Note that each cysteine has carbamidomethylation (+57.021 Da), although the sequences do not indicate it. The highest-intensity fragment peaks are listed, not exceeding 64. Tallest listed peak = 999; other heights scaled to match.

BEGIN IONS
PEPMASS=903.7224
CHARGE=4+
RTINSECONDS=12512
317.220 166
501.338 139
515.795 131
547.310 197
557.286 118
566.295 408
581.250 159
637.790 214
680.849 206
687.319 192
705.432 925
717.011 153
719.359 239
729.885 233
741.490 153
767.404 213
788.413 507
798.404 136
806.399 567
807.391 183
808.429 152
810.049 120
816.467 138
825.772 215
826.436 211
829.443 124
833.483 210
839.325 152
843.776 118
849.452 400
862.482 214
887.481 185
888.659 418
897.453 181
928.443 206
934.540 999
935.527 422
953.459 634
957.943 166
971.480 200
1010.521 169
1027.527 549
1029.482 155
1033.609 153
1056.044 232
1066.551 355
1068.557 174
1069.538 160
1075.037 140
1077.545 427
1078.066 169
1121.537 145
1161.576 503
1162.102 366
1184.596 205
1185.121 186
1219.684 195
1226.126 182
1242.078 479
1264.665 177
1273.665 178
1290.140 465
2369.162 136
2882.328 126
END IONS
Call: M[+15.9949]VCM[+15.9949]REPPQLVLGLHFLGPNAGEVTQGFALGIK
How sure: strong, 90%
Elemental formula: C161H259N43O45S3
Mass error: +3.9 ppm
Share of listed intensity explained: 34%
From protein: Thioredoxin reductase 2, mitochondrial (Txnrd2, Q9JLT4)
Location: 450-482
Stretches of unproven order: M1-E6, P7-Q9, L12-H15, F16-L17, P19-N20, G22-E23, G27-F28, A29-L30, G31-K33
Assigned peaks:
y3: 317.22
y5: 501.34
y7: 705.43
y8: 833.48
y9: 934.54
y10: 1033.61
y12: 1219.68
b6: 839.33
b9++: 581.25
b10++: 637.79
b11++: 687.32
b15++: 897.45
b17++: 1027.53
b18++: 1056.04
b20++: 1161.58
b21+++: 798.40
b23++: 1290.14
y8-NH3: 816.47

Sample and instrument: The sample was obtained from Mus musculus. Conditions of this sample: material: primary hepatocytes; genotype: liver-specific Cluh knockout. The digesting enzyme was trypsin. Note that the data were acquired on Q Exactive with HCD fragmentation.